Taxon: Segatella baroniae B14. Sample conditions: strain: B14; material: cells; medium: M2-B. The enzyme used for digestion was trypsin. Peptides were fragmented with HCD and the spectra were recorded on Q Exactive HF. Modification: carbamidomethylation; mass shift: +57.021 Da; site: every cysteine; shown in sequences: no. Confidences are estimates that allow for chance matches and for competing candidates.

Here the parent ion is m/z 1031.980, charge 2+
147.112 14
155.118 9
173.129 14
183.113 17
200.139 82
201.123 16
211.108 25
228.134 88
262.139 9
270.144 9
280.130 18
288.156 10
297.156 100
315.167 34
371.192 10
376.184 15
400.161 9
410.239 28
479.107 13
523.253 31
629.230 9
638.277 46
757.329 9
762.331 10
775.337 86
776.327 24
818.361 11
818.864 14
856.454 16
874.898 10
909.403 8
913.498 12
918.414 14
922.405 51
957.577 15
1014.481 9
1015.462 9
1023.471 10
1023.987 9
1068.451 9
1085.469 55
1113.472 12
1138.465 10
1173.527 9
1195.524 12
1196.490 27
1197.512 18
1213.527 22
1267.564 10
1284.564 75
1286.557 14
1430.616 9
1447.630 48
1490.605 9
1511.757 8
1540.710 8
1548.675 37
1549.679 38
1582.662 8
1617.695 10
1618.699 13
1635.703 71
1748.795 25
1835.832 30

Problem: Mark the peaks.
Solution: y(1) (147.11) | y(2) (262.14) | y(3) (376.18) | y(4) (523.25) | y(5) (638.28) | y(6) (775.34) | y(7) (922.41) | y(8) (1085.47) | y(9) (1213.53) | y(10) (1284.56) | y(11) (1447.63) | y(12) (1548.68) | y(13) (1635.70) | y(13)++ (818.36) | y(14) (1748.80) | y(14)++ (874.90) | y(15) (1835.83) | y(15)++ (918.41) | b(2) (228.13) | b(3) (315.17) | b(13) (1540.71) | y(6)-H2O (757.33) | y(8)-NH3 (1068.45) | y(9)-H2O (1195.52) | y(9)-NH3 (1196.49) | y(13)-H2O (1617.70) | y(15)-H2O++ (909.40) | b(2)-NH3 (211.11) | b(3)-H2O (297.16) | b(4)-H2O (410.24) | a(2) (200.14) | prec-NH3++ (1023.47) | int(LS-CO) (173.13) | int(LS-H2O) (183.11) | int(LS) (201.12) | int(SLS-H2O) (270.14) | int(SLS) (288.16) | int(FHD) (400.16) | y(13)++ isotope (818.86) | y(12) isotope (1549.68) | y(13)-H2O isotope (1618.70)

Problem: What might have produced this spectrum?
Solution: NLSLSTYAQYFHDFNDK [0.99]